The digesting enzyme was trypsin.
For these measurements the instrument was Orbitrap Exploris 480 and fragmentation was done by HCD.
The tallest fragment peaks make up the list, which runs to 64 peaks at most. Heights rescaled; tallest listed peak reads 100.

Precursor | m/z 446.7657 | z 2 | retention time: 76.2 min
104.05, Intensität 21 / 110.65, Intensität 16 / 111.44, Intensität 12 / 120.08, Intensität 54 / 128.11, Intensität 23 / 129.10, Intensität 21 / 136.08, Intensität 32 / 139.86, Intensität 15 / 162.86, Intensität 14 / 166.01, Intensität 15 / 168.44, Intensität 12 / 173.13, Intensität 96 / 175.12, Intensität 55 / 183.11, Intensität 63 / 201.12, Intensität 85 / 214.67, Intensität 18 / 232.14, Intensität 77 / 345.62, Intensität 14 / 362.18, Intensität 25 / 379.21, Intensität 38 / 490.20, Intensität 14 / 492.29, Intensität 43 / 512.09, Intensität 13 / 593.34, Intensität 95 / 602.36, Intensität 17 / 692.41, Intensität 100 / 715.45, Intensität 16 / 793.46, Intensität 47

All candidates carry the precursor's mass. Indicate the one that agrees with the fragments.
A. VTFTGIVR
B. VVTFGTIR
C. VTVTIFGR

Selected: C, VTVTIFGR.

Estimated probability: 99%
Peaks accounted for:
mz,ion
692.41,y6
173.13,a2
593.34,y5
201.12,b2
232.14,y2
183.11,b2-H2O
175.12,y1
120.08,F immonium
793.46,y7
492.29,y4
379.21,y3
362.18,y3-NH3